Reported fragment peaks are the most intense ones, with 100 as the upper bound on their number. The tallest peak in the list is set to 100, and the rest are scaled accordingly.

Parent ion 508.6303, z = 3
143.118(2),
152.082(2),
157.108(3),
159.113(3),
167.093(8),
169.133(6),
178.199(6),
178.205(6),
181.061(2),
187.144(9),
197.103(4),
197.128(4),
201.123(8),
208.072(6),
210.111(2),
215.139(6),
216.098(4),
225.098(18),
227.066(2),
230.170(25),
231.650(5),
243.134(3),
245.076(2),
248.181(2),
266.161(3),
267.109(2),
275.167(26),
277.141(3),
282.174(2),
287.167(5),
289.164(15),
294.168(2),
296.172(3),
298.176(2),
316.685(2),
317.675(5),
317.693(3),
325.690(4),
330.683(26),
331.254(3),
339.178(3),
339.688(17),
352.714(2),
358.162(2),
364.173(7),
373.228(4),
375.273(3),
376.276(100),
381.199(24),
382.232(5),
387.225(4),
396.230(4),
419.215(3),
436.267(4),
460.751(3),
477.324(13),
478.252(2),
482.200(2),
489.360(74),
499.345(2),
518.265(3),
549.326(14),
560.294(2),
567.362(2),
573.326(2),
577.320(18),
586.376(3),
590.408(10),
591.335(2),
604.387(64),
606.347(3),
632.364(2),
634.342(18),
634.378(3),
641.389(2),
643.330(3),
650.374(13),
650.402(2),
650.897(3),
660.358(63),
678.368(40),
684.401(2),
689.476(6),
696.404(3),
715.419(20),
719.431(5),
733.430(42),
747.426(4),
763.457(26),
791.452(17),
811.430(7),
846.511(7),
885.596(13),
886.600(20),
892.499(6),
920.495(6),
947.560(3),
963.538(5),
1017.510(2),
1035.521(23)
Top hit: SHRPVTLEDLK(+229.16)
Posterior probability: 99%
Modified residues: a TMT 6/10/11-plex tag on K11
Elemental formula: C64[13C]4H115N18[15N]O20
Calculated mass: 1522.8670 Da
Precursor error: +1.3 ppm
Intensity explained: 74%
Observed mass: 1522.869 Da
Order taken from the database: S1-H2
Labelled peaks:
y1 +K(+229.16) 376.276
y2 +L 489.360
y3 +D 604.387
y4 +E 733.430
y5 +L 846.511
y6 +T 947.560
y9++ +RPV 650.402
b2 +SH 225.098
b3 +R 381.199
b4 +P 478.252
b5 +V 577.320
b5++ 289.164
b6 +T 678.368
b6++ 339.688
b7 +L 791.452
b7++ 396.230
b8 +E 920.495
b8++ 460.751
b9 +D 1035.521
b9++ 518.265
y3-H2O 586.376
y4-H2O 715.419
y9-H2O++ 641.389
b3-NH3 364.173
b5-NH3 560.294
b6-H2O 660.358
b6-H2O++ 330.683
b7-H2O++ 387.225
b9-H2O 1017.510
a2 197.103
a5 549.326
a6 650.374
a7 763.457
a8 892.499
internal PV-CO 169.133
internal TL-CO 187.144
internal PV 197.128
internal VT 201.123
internal TL 215.139
internal ED-H2O 227.066
internal LE 243.134
internal ED 245.076
internal HR 294.168
internal PVT 298.176
internal LED 358.162
cleaved tag 230.170

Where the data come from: organism=Mus musculus. Conditions of this sample: run type: fraction series; material: liver; genotype: Hlcs floxed; time: 24 h fasted; tmt mix: eGFP-injected control and iCre-injected Hlcs liver knockout; fraction: 16. Cleavage enzyme: trypsin. The peptide ions were fragmented by HCD; the mass spectrometer was Orbitrap Fusion Lumos.